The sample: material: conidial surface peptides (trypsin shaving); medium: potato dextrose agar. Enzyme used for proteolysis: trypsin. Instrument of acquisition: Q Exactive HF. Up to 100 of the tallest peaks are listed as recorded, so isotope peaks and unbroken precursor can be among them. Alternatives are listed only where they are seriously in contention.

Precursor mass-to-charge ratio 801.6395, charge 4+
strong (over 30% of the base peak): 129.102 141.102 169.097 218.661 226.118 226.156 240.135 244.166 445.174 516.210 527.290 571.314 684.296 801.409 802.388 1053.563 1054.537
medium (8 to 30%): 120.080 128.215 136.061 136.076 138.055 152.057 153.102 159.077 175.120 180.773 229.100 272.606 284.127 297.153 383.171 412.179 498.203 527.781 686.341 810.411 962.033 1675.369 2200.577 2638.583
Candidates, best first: {"APMTDPAPQADDQTRNQVVDPAAKDAQGAPK": 0.60, "something unlisted": 0.40}
Labelled peaks: 129.10 is y1-H2O; 141.10 is a2; 169.10 is b2; 226.12 is int. GAP; 240.14 is int. PAA; 244.17 is y2; 297.15 is int. APQ; 383.17 is b4-H2O; 412.18 is int. PQAD; 445.17 is int. PMTD; 498.20 is b5-H2O; 516.21 is b5; 527.29 is y11++; 571.31 is y6; 684.30 is b7; 686.34 is y7; 1053.56 is y11